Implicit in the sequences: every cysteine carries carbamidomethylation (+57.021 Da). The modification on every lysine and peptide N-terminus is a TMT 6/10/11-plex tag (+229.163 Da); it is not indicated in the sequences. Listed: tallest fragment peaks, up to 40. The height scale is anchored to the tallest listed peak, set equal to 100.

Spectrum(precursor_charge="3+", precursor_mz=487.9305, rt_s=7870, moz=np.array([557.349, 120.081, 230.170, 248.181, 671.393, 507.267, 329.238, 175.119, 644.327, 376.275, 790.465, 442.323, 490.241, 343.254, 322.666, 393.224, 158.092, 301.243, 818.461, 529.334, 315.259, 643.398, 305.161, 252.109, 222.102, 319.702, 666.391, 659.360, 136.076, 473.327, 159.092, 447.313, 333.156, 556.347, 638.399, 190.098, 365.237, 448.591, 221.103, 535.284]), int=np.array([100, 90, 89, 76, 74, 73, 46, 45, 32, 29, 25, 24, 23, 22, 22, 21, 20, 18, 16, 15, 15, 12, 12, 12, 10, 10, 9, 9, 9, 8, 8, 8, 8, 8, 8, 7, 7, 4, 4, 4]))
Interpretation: VIDNFHNAFR [0.99]
Modifications: only the fixed ones
Molecular formula: C64[13C]4H101N18[15N]O17
Calculated monoisotopic mass: 1460.7727 Da
Order not shown by the fragments: A8-F9
Identified fragments: y_1 +R (175.119), y_3 +AF (393.224), y_4 +N (507.267), y_5 +H (644.327), y_5++ (322.666), b_1 +V (329.238), b_2 +I (442.323), b_3 +D (557.349), b_4 +N (671.393), b_5 +F (818.461), b_7++ +HN (535.284), y_1-NH3 (158.092), y_2-NH3 (305.161), y_4-NH3 (490.241), a_1 (301.243), a_4 (643.398), a_5 (790.465), HN internal (252.109), NAF internal (333.156), immonium F (120.081), intact tag (230.170)

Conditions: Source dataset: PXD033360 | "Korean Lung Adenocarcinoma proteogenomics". The specimen is from Homo sapiens. Conditions of this sample: material: lung tissue; clinical group: never-smoker lung adenocarcinoma without EGFR or ALK alteration; extract: tryptic peptides, high-pH reversed-phase fraction, global proteome; fraction: 9. Digestion of the proteins employed trypsin. Peptides were fragmented with HCD and the spectra were recorded on Q Exactive.